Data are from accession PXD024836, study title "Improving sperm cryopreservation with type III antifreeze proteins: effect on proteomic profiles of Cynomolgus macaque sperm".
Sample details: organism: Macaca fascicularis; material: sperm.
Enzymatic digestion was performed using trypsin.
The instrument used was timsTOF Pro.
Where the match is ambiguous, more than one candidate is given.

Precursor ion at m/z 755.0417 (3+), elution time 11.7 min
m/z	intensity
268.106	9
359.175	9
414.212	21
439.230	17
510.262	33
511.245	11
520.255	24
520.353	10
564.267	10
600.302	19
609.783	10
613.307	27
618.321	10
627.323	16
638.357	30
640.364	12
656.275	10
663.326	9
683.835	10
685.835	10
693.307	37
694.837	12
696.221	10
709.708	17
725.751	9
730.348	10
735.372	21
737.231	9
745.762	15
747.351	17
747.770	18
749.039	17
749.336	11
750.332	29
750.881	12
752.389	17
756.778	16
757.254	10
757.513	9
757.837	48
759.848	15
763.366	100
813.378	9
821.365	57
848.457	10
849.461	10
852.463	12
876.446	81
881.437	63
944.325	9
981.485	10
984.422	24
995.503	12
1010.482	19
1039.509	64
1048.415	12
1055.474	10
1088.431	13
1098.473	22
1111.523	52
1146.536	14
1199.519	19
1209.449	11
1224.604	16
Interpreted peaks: 510.262 -> y4, 511.245 -> b9-H2O 2+, 520.255 -> b9 2+, 600.302 -> b6, 618.321 -> b11-H2O 2+, 627.323 -> b11 2+, 638.357 -> y5, 663.326 -> int(PTTSYI), 685.835 -> y11-NH3 2+, 735.372 -> y6-NH3, 747.351 -> b13-H2O 2+, 749.039 -> p-H2O 3+, 750.881 -> y12 2+, 752.389 -> y6, 763.366 -> b7, 813.378 -> b14 2+, 848.457 -> a8, 849.461 -> a8 13C, 876.446 -> b8, 881.437 -> y7, 1010.482 -> y8, 1039.509 -> b9, 1111.523 -> y9, 1224.604 -> y10
Best hit: GRPTTSYIYITEENKPHEK
Probability correct: 99%
Chemical formula: C100H155N27O33
Cleavages seen: 10 of 18
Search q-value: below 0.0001
Neutral mass: 2262.103 Da